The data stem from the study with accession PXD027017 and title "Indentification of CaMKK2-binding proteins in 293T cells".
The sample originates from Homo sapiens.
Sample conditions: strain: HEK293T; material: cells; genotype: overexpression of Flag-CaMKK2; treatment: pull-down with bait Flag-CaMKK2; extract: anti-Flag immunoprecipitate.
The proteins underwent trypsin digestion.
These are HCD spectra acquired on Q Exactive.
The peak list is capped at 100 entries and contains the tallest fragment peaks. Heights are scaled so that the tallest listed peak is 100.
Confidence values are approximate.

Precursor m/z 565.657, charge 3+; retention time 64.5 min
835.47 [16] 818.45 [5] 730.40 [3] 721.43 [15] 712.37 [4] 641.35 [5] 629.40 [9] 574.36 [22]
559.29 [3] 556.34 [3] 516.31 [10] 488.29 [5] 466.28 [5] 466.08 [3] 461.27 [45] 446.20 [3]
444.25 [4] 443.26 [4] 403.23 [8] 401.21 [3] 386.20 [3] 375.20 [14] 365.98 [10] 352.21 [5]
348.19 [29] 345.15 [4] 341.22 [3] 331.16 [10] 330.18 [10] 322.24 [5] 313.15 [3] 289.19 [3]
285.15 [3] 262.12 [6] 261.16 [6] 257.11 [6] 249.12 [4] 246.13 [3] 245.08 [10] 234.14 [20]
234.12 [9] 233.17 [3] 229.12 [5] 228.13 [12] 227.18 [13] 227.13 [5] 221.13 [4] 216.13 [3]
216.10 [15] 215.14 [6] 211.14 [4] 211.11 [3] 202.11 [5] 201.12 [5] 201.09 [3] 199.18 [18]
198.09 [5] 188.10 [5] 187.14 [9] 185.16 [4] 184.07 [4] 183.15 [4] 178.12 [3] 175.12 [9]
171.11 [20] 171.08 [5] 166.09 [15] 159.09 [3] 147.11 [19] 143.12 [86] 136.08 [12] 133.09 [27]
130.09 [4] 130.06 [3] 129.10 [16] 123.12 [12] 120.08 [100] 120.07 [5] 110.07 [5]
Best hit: GINTFTLLNFLINSK
Confidence: 99%
Modifications: none
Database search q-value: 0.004
From protein: Protein downstream neighbor of Son (DONSON, Q9NYP3)
Taxon: Homo sapiens
Fragment assignments: 120.08 immonium F, 129.10 y1-H2O+, 130.09 y1-NH3+, 143.12 a2+, 147.11 y1+, 166.09 y3-NH3++, 171.11 b2+, 187.14 int. TL-CO, 188.10 int. NT-CO, 198.09 int. NT-H2O, 199.18 int. LL-CO, 215.14 int. TL, 216.10 int. NT, 216.13 y2-H2O+, 221.13 int. TF-CO, 227.18 int. LL, 228.13 int. IN, 233.17 int. FL-CO, 234.12 int. NF-CO, 234.14 y2+, 249.12 int. TF, 261.16 int. FL, 262.12 int. NF, 285.15 b3+, 330.18 y3-H2O+, 331.16 y3-NH3+, 341.22 int. LLN, 348.19 y3+, 352.21 y6-H2O++, 375.20 int. LNF, 386.20 b4+, 443.26 y4-H2O+, 444.25 y4-NH3+, 461.27 y4+, 488.29 int. LLNF, 556.34 y5-H2O+, 574.36 y5+, 721.43 y6+, 835.47 y7+